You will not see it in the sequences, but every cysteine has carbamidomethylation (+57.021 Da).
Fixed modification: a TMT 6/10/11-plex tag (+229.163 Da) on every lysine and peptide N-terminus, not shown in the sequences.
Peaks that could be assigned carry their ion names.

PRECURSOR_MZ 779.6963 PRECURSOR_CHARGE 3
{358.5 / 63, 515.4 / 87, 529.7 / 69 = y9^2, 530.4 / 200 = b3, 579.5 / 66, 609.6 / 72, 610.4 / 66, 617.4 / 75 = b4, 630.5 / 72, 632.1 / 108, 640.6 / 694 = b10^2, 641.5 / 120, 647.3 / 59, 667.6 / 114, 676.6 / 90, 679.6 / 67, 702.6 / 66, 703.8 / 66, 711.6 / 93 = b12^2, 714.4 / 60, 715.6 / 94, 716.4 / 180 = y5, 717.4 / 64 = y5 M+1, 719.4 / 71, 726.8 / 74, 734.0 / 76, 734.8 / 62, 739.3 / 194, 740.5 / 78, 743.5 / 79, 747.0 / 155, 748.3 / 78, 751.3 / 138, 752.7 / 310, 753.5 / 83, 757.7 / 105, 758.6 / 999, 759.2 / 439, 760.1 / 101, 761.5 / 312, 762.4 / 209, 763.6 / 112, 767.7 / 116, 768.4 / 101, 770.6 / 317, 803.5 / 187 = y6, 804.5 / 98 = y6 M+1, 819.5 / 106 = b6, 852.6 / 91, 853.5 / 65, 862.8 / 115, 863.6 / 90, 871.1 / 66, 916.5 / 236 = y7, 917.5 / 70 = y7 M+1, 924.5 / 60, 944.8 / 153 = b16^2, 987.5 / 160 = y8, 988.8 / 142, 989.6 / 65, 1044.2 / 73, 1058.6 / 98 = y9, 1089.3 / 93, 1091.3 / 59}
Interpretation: TAQSSDW(+31.99)GNAAALSHEQM(+15.99)R
Est. probability: 0.80

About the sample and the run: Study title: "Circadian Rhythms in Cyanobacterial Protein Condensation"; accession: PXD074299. The origin of the sample is Synechococcus elongatus PCC 7942 = FACHB-805. Recorded for this sample: strain: PCC 7942; time: dawn; extract: soluble supernatant fraction. Protein cleavage by trypsin. Acquisition details: instrument Orbitrap Fusion Lumos, fragmentation CID. Fragment masses are of low resolution, good to about 0.5 m/z.